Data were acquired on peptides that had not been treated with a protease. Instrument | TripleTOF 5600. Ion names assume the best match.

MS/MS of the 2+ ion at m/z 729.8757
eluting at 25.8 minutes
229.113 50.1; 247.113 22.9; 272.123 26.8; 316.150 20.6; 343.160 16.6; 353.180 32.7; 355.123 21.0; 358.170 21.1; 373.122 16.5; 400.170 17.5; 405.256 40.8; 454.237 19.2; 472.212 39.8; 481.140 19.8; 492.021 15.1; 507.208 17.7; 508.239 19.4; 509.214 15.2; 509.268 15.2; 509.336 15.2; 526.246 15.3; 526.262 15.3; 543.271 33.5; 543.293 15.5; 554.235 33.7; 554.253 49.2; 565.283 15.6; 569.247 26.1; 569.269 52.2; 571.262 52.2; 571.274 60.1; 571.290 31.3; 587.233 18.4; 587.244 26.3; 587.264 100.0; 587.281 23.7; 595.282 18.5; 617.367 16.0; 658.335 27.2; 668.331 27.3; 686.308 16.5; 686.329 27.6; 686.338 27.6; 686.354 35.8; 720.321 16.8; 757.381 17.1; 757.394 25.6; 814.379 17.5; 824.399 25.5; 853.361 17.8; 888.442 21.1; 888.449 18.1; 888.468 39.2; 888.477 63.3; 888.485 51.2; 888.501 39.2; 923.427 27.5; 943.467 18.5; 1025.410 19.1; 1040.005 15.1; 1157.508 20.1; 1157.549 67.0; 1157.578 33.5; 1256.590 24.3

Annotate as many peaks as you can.
617.37 y6; 888.47 y9; 229.11 b2; 358.17 b3; 472.21 b4; 571.27 b5; 668.33 b6; 1157.55 b11; 1256.59 b12; 686.35 y7-H2O; 554.25 b5-NH3; 824.40 b8-H2O; 923.43 b9-H2O; 272.12 internal-PSS; 316.15 internal-VTD; 343.16 internal-ENV; 587.26 internal-PSSVTD

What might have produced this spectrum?
  VEENVPSSVTDVAL: 0.90

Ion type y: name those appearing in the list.
y6 and y9.

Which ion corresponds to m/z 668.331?
m/z 668.331, ion b6, the first 6 residues (VEENVP), charge 1+.

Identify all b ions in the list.
b2, b3, b4, b5, b6, b11 and b12.